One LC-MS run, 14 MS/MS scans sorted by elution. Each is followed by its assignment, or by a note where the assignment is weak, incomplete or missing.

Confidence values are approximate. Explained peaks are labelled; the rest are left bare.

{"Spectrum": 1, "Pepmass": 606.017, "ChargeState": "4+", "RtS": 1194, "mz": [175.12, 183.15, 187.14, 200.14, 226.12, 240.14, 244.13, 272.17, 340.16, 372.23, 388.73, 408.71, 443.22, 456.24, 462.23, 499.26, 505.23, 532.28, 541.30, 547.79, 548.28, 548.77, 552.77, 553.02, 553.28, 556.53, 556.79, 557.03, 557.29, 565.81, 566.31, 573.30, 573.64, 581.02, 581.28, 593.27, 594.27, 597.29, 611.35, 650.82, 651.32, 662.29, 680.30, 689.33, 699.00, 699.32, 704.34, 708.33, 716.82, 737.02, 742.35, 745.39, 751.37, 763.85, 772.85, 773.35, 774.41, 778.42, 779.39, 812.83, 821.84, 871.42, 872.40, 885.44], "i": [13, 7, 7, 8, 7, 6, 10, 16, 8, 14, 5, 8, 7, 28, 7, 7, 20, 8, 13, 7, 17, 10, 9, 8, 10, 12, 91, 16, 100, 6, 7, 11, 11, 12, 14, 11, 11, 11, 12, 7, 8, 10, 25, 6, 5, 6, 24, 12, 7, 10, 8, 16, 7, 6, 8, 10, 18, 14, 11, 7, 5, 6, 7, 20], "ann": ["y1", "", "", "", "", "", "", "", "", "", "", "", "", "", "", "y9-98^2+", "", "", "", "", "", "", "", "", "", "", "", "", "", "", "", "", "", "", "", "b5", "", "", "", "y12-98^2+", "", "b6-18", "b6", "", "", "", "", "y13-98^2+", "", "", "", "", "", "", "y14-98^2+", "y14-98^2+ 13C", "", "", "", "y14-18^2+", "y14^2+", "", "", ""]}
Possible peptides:
1. RASYDSVEDSSESENS(+79.97)PVARR, uncertain, 60%
2. RASYDSVEDSSES(+79.97)ENSPVARR, outside chance, 20%
3. RASYDSVEDS(+79.97)SESENSPVARR, outside chance, 5%
The site of the modification is ambiguous.
Protein match: Protein piccolo (Pclo, Q9QYX7)

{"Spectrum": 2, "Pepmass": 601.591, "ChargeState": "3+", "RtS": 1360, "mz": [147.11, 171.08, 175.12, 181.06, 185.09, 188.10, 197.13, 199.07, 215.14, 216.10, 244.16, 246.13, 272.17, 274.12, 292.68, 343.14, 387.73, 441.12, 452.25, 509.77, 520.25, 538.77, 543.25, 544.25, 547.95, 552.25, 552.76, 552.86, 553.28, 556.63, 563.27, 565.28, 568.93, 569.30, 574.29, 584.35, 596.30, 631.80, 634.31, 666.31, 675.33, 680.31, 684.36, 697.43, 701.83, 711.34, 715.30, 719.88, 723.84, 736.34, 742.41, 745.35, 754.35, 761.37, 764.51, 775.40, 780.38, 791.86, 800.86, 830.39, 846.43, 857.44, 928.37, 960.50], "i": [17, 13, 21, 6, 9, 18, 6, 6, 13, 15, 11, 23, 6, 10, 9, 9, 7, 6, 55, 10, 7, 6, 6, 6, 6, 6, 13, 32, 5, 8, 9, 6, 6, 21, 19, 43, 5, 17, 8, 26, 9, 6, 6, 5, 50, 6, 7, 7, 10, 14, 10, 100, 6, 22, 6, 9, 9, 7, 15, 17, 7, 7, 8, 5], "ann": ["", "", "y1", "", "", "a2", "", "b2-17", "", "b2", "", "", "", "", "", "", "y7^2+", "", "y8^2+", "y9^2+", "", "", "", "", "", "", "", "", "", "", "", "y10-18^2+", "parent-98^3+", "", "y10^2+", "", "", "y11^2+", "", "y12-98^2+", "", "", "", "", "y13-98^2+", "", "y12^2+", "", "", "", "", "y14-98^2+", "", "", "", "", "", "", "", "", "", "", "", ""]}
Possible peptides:
1. NTSAS(+79.97)DEDERLSVGSR, secure, 99%
PTMs: phosphorylation on S5
Molecular formula: C66H112N23O34P
Calculated mass: 1801.7480 Da

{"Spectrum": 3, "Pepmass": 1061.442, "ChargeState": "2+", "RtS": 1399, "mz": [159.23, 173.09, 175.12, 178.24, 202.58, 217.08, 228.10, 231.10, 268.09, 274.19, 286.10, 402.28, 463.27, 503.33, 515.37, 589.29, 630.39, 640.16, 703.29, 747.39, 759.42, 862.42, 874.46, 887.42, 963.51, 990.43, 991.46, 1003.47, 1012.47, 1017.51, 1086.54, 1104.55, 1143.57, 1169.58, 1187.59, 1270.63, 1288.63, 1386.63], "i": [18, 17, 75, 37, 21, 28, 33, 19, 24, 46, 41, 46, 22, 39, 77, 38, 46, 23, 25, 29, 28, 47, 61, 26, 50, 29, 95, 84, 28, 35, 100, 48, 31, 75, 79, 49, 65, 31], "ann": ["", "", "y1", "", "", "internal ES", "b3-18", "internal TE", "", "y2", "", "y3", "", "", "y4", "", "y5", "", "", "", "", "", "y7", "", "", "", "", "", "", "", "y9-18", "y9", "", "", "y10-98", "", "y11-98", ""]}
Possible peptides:
1. GSTESC(+57.02)NTT(+79.97)TEDEDLKVR, uncertain, 60%
2. GSTESC(+57.02)NTTT(+79.97)EDEDLKVR, outside chance, 35%
The site of the modification is ambiguous.
Protein match: Calcium/calmodulin-dependent protein kinase type II subunit gamma (Camk2g, Q923T9)

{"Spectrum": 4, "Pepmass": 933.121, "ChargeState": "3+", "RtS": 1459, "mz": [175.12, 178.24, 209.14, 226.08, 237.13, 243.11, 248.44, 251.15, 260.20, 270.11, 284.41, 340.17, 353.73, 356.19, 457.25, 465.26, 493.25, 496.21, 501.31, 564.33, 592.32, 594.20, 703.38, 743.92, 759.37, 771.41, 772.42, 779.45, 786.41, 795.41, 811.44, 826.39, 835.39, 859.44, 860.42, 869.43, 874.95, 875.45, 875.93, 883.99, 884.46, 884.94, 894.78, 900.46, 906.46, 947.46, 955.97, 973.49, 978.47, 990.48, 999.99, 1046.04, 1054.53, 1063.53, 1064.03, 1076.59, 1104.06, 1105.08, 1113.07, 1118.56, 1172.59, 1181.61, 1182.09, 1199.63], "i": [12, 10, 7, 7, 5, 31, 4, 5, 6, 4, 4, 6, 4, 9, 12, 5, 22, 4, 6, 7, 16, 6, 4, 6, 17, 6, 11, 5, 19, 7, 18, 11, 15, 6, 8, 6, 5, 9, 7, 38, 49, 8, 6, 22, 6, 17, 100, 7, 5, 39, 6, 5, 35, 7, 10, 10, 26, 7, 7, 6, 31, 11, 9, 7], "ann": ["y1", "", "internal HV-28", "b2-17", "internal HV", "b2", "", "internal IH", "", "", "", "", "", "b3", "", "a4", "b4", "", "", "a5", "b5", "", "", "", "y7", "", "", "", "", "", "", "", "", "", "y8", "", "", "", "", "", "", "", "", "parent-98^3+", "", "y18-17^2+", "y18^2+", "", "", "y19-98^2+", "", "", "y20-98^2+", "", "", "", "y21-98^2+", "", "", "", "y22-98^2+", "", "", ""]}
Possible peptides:
1. NQIHVKS(+79.97)PPREGSQGELTPANSQSR, probable, 90%
PTMs: phosphorylation on S7
Molecular formula: C112H186N39O43P
Calculated mass: 2796.3304 Da
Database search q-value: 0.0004
Protein match: COP9 signalosome complex subunit 1 (Gps1, Q99LD4)

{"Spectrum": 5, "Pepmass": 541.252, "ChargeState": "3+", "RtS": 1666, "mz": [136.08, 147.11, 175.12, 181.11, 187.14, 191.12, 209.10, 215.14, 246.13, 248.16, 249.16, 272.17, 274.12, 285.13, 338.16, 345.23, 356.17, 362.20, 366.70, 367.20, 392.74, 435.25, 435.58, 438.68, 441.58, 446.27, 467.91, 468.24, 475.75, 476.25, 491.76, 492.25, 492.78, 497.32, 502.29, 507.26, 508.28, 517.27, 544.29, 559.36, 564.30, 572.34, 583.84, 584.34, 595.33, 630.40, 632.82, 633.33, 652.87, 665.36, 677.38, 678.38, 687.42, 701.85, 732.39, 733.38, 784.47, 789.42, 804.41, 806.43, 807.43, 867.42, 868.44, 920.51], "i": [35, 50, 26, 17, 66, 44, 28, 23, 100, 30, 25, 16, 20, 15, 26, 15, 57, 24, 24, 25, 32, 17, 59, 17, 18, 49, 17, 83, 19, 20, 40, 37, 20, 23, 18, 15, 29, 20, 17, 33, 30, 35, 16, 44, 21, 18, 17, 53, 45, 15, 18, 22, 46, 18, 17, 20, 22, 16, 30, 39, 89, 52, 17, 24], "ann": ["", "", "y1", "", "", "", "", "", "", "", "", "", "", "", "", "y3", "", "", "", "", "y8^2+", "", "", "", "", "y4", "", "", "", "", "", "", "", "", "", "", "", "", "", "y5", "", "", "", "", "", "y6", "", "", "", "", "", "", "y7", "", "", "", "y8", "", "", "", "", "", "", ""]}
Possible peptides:
1. GSHS(+79.97)QSSSPGALTLGR, outside chance, 25%
2. GSHSQSSS(+79.97)PGALTLGR, outside chance, 20%
3. GS(+79.97)HSQSSSPGALTLGR, outside chance, 20%
4. GSHSQS(+79.97)SSPGALTLGR, outside chance, 15%
The site of the modification is ambiguous.

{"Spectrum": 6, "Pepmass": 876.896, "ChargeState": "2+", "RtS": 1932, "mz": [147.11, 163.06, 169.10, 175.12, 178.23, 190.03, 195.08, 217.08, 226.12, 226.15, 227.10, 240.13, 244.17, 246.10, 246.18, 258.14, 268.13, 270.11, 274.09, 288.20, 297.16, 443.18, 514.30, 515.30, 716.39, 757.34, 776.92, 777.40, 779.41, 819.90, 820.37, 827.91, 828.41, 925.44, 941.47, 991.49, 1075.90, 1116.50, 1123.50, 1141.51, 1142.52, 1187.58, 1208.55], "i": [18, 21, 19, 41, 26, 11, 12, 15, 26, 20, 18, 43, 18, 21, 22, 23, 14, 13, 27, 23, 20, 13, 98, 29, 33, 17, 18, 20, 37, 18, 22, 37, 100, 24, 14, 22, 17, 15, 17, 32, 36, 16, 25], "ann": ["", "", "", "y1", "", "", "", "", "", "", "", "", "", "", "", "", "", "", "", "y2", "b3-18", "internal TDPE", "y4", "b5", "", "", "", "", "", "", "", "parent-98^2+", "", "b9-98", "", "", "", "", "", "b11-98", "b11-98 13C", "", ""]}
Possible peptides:
1. RASISEPS(+79.97)DTDPELR, favoured, 70%
2. RASISEPSDT(+79.97)DPELR, outside chance, 10%
3. RAS(+79.97)ISEPSDTDPELR, outside chance, 5%
The site of the modification is ambiguous.
Protein match: Serine/threonine-protein kinase 11-interacting protein (Stk11ip, Q3TAA7)

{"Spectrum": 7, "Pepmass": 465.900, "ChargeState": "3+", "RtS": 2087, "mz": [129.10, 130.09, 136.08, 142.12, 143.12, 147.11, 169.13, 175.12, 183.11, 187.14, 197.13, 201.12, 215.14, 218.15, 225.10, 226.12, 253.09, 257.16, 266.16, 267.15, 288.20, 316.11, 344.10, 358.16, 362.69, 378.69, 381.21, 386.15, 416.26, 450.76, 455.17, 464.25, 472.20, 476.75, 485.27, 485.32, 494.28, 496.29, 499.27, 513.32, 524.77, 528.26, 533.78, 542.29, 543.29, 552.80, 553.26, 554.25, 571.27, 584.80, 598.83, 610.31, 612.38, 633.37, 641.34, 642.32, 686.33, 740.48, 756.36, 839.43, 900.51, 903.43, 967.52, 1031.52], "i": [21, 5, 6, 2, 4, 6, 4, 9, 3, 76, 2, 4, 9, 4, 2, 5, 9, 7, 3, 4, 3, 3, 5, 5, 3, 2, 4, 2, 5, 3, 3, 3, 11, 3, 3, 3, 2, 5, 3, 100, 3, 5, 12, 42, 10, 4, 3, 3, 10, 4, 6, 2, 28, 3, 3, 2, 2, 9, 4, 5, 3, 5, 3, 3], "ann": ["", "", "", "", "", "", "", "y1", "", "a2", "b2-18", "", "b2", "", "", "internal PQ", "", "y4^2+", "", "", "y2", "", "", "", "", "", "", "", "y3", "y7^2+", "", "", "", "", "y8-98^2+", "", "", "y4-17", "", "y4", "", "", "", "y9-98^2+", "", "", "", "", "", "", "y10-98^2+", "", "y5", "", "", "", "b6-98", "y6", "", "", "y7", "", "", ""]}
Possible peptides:
1. TLNS(+79.97)C(+57.02)KVPQIR, secure, 99%
PTMs: phosphorylation on S4 and carbamidomethylation on C5
Molecular formula: C55H99N18O20PS
Calculated mass: 1394.6741 Da
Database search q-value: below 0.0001
Protein match: Ras-specific guanine nucleotide-releasing factor 2 (Rasgrf2, P70392)

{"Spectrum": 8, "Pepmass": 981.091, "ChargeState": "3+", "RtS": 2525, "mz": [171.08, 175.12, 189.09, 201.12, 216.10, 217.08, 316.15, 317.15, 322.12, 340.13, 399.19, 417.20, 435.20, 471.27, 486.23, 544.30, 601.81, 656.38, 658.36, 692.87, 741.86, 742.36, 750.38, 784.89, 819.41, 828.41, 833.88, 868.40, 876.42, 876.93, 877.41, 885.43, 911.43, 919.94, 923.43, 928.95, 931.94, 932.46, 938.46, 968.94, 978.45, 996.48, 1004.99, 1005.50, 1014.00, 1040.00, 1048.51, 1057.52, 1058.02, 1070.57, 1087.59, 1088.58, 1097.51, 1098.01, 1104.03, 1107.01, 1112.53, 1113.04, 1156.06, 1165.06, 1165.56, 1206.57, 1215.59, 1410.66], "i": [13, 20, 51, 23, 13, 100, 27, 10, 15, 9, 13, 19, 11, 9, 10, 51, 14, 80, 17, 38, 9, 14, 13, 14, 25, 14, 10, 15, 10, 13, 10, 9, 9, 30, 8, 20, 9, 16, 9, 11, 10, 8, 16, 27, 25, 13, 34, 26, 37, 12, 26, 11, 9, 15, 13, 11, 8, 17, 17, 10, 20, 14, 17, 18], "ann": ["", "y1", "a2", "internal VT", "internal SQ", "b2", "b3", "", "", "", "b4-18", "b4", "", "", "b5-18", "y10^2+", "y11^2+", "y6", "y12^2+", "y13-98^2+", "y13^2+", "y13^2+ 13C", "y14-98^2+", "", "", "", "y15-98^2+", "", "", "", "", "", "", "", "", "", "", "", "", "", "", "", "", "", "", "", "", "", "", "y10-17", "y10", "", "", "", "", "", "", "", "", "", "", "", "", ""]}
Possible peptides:
1. SEVTSQSGLSNSS(+79.97)DS(+79.97)LDSSTRPPSVTR, favoured, 70%
2. SEVTSQSGLSNS(+79.97)SDS(+79.97)LDSSTRPPSVTR, outside chance, 10%
The site of the modification is ambiguous.

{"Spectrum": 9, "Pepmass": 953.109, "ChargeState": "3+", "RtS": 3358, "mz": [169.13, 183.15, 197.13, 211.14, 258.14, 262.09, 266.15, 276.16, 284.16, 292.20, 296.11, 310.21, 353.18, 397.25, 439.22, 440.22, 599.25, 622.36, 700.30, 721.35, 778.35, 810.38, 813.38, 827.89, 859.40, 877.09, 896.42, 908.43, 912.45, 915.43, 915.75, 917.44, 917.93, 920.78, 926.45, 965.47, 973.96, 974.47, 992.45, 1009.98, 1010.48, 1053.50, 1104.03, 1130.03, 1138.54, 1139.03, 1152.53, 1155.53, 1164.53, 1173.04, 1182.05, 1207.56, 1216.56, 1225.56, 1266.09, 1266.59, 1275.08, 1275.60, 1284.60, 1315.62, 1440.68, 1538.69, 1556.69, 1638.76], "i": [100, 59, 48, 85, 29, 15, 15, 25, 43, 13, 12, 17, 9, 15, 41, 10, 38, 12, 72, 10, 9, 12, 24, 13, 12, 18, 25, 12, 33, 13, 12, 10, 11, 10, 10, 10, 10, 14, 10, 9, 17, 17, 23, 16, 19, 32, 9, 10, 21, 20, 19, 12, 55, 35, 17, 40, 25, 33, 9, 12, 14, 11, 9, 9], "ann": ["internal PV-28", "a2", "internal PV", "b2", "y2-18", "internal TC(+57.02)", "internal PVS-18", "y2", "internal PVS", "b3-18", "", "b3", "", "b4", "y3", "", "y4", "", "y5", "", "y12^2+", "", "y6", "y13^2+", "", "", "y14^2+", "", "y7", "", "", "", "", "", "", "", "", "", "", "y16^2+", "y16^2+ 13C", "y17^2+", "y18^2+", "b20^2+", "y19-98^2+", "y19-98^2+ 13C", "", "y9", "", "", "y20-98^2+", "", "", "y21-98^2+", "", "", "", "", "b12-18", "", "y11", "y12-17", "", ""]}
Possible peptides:
1. LPVSSS(+79.97)TSNLHVDREQDVITC(+57.02)YEK, probable, 90%
PTMs: phosphorylation on S6 and carbamidomethylation on C21
Molecular formula: C117H190N33O46PS
Calculated mass: 2856.3001 Da
Protein match: Tetratricopeptide repeat protein 7B (Ttc7b, E9Q6P5)

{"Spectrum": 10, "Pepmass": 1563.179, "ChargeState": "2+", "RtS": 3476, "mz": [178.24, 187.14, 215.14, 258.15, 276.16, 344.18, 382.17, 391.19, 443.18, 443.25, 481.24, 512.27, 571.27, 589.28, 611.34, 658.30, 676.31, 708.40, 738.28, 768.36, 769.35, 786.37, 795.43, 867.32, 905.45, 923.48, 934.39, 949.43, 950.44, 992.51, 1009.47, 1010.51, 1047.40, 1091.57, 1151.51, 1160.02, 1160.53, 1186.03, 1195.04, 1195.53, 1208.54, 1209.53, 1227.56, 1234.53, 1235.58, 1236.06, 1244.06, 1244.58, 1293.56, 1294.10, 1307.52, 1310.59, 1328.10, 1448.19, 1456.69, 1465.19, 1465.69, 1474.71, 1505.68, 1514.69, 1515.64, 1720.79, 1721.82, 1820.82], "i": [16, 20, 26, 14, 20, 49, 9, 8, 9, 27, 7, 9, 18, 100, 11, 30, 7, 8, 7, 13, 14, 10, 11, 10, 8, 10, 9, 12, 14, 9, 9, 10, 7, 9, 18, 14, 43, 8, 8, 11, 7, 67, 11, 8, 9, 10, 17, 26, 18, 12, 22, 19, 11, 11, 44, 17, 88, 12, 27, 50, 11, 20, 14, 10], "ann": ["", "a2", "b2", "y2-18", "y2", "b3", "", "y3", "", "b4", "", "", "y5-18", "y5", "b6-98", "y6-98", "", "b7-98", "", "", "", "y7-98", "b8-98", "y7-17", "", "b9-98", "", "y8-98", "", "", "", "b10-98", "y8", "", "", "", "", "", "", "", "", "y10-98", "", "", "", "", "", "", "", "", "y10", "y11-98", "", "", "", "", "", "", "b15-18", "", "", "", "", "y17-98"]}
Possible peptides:
1. TLEVVS(+79.97)PSQSVTGSAGHTPYYQS(+79.97)PTDEK, outside chance, 35%
2. TLEVVSPSQS(+79.97)VTGSAGHTPYYQS(+79.97)PTDEK, outside chance, 30%
3. TLEVVSPS(+79.97)QSVTGSAGHTPYYQS(+79.97)PTDEK, outside chance, 20%
4. TLEVVSPSQSVTGS(+79.97)AGHTPYYQS(+79.97)PTDEK, outside chance, 5%
The site of the modification is ambiguous.
Protein match: Microtubule-associated protein 1B (Map1b, P14873)

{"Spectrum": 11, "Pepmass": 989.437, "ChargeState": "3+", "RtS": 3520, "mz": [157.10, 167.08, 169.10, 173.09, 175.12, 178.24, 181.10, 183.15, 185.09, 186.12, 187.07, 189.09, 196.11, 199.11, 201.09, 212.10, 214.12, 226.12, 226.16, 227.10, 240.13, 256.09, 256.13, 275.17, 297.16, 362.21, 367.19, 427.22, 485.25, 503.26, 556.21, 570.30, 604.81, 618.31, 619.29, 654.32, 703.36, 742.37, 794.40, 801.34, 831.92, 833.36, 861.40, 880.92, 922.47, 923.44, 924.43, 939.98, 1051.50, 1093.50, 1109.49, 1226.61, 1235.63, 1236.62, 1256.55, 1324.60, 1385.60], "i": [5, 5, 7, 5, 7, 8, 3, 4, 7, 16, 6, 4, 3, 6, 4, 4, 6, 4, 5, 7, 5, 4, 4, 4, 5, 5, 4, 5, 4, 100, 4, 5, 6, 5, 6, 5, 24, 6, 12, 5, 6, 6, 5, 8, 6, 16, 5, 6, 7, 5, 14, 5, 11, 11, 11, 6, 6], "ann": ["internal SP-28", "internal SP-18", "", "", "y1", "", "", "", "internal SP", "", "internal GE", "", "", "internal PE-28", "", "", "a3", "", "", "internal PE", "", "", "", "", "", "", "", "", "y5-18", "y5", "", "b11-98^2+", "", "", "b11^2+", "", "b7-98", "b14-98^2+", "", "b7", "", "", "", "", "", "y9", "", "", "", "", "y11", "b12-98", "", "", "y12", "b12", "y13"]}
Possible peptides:
1. GSPVRHS(+79.97)PPELSQEEFGESFADPGSSR, uncertain, 50%
2. GS(+79.97)PVRHSPPELSQEEFGESFADPGSSR, uncertain, 40%
The site of the modification is ambiguous.
Protein match: Protein transport protein Sec16A (Sec16a, E9QAT4)

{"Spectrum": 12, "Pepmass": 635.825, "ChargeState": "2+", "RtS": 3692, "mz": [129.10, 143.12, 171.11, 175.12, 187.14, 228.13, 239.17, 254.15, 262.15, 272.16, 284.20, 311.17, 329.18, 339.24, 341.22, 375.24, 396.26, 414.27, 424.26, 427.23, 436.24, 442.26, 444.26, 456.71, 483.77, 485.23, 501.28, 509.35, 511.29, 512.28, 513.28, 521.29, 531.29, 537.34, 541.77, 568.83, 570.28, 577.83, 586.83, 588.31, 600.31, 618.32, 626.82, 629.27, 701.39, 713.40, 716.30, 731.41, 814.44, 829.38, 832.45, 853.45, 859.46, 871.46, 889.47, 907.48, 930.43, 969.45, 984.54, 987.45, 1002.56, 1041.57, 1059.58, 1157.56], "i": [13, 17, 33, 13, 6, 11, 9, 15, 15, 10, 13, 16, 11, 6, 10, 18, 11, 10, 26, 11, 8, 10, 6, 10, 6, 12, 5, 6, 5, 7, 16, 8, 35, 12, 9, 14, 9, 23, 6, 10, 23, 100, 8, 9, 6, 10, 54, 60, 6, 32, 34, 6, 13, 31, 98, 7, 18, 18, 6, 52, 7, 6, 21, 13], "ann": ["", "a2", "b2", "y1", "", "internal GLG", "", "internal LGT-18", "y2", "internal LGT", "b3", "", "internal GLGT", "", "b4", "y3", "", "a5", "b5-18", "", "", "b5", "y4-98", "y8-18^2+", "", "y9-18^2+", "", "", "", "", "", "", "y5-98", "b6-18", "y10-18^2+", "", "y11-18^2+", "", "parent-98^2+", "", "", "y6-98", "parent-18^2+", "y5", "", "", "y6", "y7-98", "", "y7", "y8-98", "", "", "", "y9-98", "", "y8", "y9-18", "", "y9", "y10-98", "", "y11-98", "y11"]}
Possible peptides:
1. LGLGTLSSS(+79.97)LSR, probable, 90%
2. LGLGTLSS(+79.97)SLSR, outside chance, 5%
The site of the modification is ambiguous.
PTMs: phosphorylation on S9
Molecular formula: C50H92N15O21P
Calculated mass: 1269.6330 Da
Protein match: Myotubularin-related protein 5 (Sbf1, Q6ZPE2)

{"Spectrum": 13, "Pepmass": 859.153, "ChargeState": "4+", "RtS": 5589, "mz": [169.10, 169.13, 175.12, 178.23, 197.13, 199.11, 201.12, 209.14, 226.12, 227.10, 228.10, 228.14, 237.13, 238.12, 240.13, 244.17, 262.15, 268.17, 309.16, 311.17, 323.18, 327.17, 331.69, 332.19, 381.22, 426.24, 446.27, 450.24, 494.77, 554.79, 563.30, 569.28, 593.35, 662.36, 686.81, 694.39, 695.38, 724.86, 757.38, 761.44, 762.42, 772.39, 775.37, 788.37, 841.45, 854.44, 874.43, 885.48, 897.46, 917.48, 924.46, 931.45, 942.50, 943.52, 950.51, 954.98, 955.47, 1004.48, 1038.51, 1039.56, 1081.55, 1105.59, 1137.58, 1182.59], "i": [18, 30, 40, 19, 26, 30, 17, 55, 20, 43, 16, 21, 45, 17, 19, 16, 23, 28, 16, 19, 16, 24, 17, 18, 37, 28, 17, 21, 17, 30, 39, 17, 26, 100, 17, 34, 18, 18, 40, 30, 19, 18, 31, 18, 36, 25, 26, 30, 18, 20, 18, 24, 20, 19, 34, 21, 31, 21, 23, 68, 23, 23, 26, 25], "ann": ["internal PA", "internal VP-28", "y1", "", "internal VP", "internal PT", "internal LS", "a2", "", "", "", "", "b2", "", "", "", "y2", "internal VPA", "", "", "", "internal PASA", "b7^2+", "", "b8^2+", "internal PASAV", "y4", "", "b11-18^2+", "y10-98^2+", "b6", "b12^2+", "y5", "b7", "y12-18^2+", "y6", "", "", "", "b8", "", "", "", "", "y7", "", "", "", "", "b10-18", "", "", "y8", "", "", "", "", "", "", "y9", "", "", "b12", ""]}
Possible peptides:
1. HVPASAVVSSAMNSAPVLGTS(+79.97)PSS(+79.97)PTFTFALSR, outside chance, 25%
2. HVPASAVVSSAMNS(+79.97)APVLGTSPSS(+79.97)PTFTFALSR, outside chance, 15%
3. HVPASAVVS(+79.97)SAMNSAPVLGTSPSS(+79.97)PTFTFALSR, outside chance, 15%
4. HVPASAVVSS(+79.97)AMNSAPVLGTSPSS(+79.97)PTFTFALSR, outside chance, 10%
The site of the modification is ambiguous.

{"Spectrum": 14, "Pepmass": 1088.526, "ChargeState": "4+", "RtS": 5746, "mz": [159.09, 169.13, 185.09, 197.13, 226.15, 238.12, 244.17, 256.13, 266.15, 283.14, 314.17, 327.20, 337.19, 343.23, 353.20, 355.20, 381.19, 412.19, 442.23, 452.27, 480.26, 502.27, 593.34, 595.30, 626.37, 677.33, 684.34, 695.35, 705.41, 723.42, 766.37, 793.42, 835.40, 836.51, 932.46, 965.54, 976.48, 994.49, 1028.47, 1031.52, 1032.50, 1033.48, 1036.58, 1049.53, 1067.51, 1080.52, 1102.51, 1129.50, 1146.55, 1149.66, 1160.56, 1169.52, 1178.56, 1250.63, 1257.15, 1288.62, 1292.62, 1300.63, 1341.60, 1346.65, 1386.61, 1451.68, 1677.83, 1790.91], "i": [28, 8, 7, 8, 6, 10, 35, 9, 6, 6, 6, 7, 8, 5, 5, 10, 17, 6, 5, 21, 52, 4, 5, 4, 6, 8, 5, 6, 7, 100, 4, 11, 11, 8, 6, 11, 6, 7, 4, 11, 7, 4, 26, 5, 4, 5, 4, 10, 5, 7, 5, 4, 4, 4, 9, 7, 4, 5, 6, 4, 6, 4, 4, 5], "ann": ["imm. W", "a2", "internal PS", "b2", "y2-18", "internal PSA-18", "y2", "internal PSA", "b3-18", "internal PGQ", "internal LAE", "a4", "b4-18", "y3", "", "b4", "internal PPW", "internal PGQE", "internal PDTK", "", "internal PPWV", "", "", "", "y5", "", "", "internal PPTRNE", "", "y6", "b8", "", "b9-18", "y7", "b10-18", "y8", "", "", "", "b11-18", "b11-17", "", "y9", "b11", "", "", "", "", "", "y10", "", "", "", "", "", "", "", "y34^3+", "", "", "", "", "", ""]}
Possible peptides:
1. VPSAPGQESPVPDTKST(+79.97)PPTRNEPTT(+79.97)PSWLAEIPPWVPK, outside chance, 10%
2. VPSAPGQESPVPDTKS(+79.97)T(+79.97)PPTRNEPTTPSWLAEIPPWVPK, outside chance, 10%
3. VPSAPGQESPVPDTKSTPPTRNEPTT(+79.97)PS(+79.97)WLAEIPPWVPK, outside chance, 10%
4. VPSAPGQES(+79.97)PVPDTKST(+79.97)PPTRNEPTTPSWLAEIPPWVPK, outside chance, 10%
The site of the modification is ambiguous.

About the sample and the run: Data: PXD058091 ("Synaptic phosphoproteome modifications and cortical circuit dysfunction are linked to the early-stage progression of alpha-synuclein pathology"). The sample was obtained from Mus musculus. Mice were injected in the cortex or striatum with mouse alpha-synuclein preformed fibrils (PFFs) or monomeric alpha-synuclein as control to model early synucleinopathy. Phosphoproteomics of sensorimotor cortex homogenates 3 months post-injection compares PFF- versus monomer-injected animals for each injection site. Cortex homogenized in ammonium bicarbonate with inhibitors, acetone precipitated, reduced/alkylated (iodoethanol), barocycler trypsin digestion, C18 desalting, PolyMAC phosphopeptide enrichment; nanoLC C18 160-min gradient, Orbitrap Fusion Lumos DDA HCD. The sample: strain: C57; material: sensorimotor cortex homogenate; treatment: monomeric alpha-synuclein (control); time: 3 months post-injection; extract: phosphopeptide enrichment (PolyMAC). The enzyme used for digestion was trypsin. Spectra from Orbitrap Fusion Lumos, fragmentation method HCD.